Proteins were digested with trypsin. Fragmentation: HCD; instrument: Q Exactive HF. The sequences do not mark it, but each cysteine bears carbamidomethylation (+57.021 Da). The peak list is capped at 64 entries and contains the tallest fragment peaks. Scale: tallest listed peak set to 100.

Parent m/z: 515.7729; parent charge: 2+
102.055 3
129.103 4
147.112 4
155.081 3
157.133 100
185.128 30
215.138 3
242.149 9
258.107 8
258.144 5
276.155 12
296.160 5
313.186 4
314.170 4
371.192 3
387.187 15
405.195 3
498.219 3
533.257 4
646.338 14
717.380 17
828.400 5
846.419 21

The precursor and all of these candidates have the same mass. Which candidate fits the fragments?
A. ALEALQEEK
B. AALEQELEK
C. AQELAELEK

Answer A: ALEALQEEK. Matching b and y ions: 9 for A, 3 for B and 2 for C.

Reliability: 0.99
Peaks accounted for:
mz,ion
102.055,immonium E
129.103,y1-18
147.112,y1
157.133,a2
185.128,b2
242.149,int LQ
258.107,int QE
258.144,y2-18
276.155,y2
296.160,b3-18
313.186,int ALQ
314.170,b3
371.192,int LQE
387.187,y3-18
405.195,y3
533.257,y4
646.338,y5
717.380,y6
828.400,y7-18
846.419,y7